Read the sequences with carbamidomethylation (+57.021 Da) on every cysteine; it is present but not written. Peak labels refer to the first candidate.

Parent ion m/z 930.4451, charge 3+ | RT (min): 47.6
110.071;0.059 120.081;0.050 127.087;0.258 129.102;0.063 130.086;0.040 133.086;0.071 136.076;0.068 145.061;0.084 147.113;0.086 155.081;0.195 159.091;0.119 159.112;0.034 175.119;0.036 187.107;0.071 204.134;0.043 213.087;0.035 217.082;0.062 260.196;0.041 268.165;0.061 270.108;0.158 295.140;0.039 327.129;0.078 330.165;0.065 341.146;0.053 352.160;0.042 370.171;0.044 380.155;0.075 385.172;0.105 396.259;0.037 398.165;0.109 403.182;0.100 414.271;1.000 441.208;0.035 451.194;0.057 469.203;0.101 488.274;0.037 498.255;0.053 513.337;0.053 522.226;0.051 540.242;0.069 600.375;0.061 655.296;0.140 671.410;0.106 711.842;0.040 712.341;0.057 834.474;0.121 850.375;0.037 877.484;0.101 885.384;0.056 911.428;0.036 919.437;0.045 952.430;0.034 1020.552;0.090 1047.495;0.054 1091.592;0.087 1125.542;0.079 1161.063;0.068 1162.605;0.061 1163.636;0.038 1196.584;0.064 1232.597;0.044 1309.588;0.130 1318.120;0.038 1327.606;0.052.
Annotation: y1 +K 147.113; y2 +L 260.196; y3++ +G 159.112; y4 +P 414.271; y5 +V 513.337; y6 +S 600.375; y7 +A 671.410; y8 +Y 834.474; y9 +W 1020.552; y10 +A 1091.592; y16++ 919.437; y19++ +GAQ 1047.495; y21++ +GV 1125.542; y22++ +A 1161.063; y23++ +A 1196.584; y26++ +N[Deamidated]GA 1318.120; y27+++ +P 911.428; b2 +GP 155.081; b3 +N[Deamidated] 270.108; b4 +G 327.129; b5 +A 398.165; b6 +A 469.203; b7 +A 540.242; b19++ 885.384; y1-H2O 129.102; y1-NH3 130.086; y4-H2O 396.259; y26-NH3++ 1309.588; b5-H2O 380.155; b6-H2O 451.194; b7-H2O 522.226; a2 127.087; a5 370.171; a6 441.208; internal-SV 187.107; internal-PN[Deamidated] 213.087; internal-PGL 268.165; internal-PN[Deamidated]GA 341.146; imm. H 110.071; imm. Y 136.076; imm. W 159.091
Candidate: GPN[Deamidated]GAAAGVGAQHSQCYAAWYASVPGLK
Confidence in the match: secure
Modifications: deamidation on N3; Molecular formula: C123H181N35O38S; Calculated mass: 2788.3027 Da; Error: +3.8 ppm; Matched intensity: 75%; Cleavages seen: 19 of 27; Measured neutral mass: 2788.313 Da

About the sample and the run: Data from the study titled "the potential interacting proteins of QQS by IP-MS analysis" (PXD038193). Taxonomy: Arabidopsis thaliana. The sample: material: anthers; time: flower stage 12-15; genotype: wild type; extract: anti-FLAG immunoprecipitation. The protein sample was treated with trypsin for digestion. Instrument used: LTQ. Fragmentation used: HCD.